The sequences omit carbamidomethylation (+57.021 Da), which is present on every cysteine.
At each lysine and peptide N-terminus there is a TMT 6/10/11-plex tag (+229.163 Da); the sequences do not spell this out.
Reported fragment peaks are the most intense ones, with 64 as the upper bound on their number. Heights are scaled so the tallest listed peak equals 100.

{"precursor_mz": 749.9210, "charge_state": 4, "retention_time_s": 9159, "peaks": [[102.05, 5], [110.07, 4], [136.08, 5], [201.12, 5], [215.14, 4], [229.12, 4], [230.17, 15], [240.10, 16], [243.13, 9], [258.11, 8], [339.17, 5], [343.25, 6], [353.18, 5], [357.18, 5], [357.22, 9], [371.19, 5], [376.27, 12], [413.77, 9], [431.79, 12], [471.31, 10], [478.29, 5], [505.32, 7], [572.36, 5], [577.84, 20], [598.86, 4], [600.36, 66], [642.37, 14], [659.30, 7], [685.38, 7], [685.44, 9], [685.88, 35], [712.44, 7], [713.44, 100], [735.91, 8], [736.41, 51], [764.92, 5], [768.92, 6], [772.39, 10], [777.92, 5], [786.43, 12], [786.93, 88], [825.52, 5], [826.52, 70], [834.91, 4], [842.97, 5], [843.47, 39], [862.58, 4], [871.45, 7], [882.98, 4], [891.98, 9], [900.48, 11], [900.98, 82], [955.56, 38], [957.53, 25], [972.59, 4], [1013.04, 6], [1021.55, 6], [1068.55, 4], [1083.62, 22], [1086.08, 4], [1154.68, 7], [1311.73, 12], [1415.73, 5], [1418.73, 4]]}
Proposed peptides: {"IQEIIEQLDITTSEYEKEK": 0.99}
Elemental formula: C125[13C]12H225N26[15N]3O44
Calculated monoisotopic mass: 2995.6574 Da
Mass error: -0.8 ppm
Explained intensity: 85%
Bond coverage: 17 of 18
Neutral mass: 2995.655 Da
Residues whose order the peaks leave open: Y15-E16
Annotation: {"imm. E": 102.05, "imm. Y": 136.08, "internal-LD-CO": 201.12, "internal-IT": 215.14, "internal-LD": 229.12, "tag ion": 230.17, "internal-QE-H2O": 240.10, "internal-EI": 243.13, "internal-QE": 258.11, "b1": 343.25, "internal-QEI-H2O": 353.18, "internal-QLD": 357.18, "internal-QEI": 371.19, "y1": 376.27, "y3^2+": 431.79, "b2": 471.31, "y2": 505.32, "a3": 572.36, "y5^2+": 577.84, "b3": 600.36, "y6^2+": 642.37, "a4": 685.44, "y7^2+": 685.88, "b4": 713.44, "y8^2+": 736.41, "y9-H2O^2+": 777.92, "y9^2+": 786.93, "b5": 826.52, "y10^2+": 843.47, "y3": 862.58, "y11-H2O^2+": 891.98, "y11^2+": 900.98, "b6": 955.56, "y12^2+": 957.53, "y13-NH3^2+": 1013.04, "y13^2+": 1021.55, "b7": 1083.62, "y14^2+": 1086.08, "y5": 1154.68, "b9": 1311.73}

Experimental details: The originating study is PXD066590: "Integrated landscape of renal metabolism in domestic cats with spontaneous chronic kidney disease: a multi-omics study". Organism of origin: Felis catus. Experimental condition: material: kidney medulla. enzyme=trypsin. Acquired on Orbitrap Fusion Lumos.